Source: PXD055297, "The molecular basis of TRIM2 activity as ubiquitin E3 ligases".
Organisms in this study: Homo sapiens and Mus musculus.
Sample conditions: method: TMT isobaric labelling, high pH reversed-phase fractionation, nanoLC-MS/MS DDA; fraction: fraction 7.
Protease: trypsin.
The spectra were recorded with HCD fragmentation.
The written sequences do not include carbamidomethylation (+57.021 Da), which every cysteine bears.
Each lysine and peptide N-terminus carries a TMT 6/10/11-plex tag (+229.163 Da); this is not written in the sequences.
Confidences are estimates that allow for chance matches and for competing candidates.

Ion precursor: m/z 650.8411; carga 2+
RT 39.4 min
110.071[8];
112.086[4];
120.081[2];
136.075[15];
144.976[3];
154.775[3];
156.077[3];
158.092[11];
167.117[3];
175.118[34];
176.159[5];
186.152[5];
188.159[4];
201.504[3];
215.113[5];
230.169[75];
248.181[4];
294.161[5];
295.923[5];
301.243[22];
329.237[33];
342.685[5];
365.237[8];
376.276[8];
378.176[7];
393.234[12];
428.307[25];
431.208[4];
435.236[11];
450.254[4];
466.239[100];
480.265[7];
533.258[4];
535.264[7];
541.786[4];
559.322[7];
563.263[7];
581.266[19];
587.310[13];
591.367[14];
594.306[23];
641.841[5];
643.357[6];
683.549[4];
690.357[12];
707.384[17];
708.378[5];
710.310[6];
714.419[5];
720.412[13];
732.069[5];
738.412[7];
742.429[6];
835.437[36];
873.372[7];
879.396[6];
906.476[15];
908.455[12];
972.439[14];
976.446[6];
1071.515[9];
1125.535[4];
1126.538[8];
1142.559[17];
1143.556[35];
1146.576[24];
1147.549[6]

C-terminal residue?
It is arginine (R).

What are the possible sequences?
#1 VVYEN[+0.9840]AYGR	99%

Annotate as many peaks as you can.
175.118	y(1)
466.239	y(4)
581.266	y(5)
710.310	y(6)
873.372	y(7)
972.439	y(8)
329.237	b(1)
428.307	b(2)
591.367	b(3)
720.412	b(4)
835.437	b(5)
906.476	b(6)
158.092	y(1)-NH3
215.113	y(2)-NH3
378.176	y(3)-NH3
301.243	a(1)
112.086	immonium R-NH3
136.075	immonium Y
230.169	intact tag